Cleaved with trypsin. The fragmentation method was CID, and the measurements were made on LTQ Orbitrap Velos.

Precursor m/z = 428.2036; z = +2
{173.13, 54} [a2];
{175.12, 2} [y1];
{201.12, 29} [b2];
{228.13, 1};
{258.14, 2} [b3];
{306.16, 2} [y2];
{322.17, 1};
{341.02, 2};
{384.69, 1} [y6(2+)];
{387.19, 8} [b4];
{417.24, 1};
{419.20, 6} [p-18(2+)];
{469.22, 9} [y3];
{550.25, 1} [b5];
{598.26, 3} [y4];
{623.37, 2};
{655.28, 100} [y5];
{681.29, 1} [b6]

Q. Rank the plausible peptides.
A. SLGEYMR (99%)

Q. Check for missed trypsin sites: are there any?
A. It has none.

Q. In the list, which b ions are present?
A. b2, b3, b4, b5 and b6.